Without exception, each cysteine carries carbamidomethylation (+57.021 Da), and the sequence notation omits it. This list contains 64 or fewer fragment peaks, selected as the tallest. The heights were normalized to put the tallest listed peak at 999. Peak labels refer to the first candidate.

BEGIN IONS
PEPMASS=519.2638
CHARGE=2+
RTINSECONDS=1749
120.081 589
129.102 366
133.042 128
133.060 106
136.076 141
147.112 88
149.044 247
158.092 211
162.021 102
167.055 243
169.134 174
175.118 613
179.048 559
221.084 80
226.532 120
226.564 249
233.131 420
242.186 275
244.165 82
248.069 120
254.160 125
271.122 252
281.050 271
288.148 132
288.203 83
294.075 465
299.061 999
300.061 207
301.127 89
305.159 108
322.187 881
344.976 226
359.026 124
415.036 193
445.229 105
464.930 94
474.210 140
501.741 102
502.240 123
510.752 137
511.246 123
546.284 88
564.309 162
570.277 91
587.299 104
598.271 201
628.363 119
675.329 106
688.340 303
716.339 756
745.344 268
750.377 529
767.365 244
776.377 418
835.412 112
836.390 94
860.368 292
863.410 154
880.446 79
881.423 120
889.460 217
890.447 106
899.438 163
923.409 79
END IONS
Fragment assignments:
322.187  y2
716.339  b6
175.118  y1
120.081  immonium F
750.377  y6
688.340  a6
271.122  b2-NH3
158.092  y1-NH3
564.309  y4
863.410  b7
474.210  b4
510.752  p-NH3++
288.148  b2
835.412  a7
305.159  y2-NH3
445.229  y7-NH3++
587.299  b5
Interpretation: MRGEIEFR
Estimated probability: 0.99
Next best: none close
Molecular formula: C44H72N14O13S | Precursor mass error: +0.6 ppm | Bonds covered: 5 of 7 | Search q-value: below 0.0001 | Protein: TIGR00266 family protein (Ferpe_1439, H9UDB7) | Taxon: Fervidobacterium pennivorans
Looks chimeric with: M[+15.9949]ITEEELR, 2+, precursor 518.75. Ions: y2 288.203, y4 546.284, y5 675.329, y6 776.377, y7 889.460

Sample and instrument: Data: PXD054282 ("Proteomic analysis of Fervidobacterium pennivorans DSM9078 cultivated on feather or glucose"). Organism of origin: Fervidobacterium pennivorans DSM 9078. Experimental condition: strain: DSM 9078; genome: CP003260. The digestion used trypsin. Instrument | Orbitrap Exploris 480.